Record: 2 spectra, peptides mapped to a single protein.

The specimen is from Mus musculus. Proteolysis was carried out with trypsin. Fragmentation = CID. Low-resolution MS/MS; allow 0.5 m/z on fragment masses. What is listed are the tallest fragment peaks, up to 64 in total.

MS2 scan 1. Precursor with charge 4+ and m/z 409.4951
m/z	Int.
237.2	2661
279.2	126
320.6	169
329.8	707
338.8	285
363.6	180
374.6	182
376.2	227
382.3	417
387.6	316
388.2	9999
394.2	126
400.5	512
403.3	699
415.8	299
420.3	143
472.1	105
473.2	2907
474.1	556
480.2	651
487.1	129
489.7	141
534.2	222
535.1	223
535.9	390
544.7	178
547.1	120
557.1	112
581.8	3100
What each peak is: y1 +K[TMT6plex] = 376.2, y2 +P = 473.2, y2^2+ = 237.2, y3^2+ +K[TMT6plex] = 415.8, y4^2+ +E = 480.2, b4^2+ = 338.8, b5^2+ +E = 403.3, b6^2+ +K[TMT6plex] = 581.8, b4-H2O^2+ = 329.8, y2 iso1 = 474.1
Call: [TMT6plex]-ESTEEK[TMT6plex]PK[TMT6plex] 99%

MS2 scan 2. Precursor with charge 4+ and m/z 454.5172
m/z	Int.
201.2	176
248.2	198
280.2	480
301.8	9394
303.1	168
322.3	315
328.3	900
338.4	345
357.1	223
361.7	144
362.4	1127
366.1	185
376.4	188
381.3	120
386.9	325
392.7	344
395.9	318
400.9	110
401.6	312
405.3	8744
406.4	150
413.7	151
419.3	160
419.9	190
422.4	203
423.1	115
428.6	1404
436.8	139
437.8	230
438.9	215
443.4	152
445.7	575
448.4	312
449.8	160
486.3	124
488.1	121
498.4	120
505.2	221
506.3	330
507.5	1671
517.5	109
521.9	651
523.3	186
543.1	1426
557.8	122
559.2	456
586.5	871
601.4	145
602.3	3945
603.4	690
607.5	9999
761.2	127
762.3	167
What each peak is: y2 +EK[TMT6plex] = 505.2, y3 +P = 602.3, y3^2+ = 301.8, b3 +[TMT6plex]-EEA = 559.2, b5^2+ +PK[TMT6plex] = 507.5, b6^2+ +A = 543.1, b7^2+ +E = 607.5, y3 iso1 = 603.4
Call: [TMT6plex]-EEAPK[TMT6plex]AEPEK[TMT6plex] 99%

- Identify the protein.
  Brain acid soluble protein 1 (Basp1, Q91XV3).

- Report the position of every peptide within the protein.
  ESTEEKPK (53-60), EEAPKAEPEK (82-91).

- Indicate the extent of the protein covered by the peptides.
  In residues: 18 of 226, or 8%.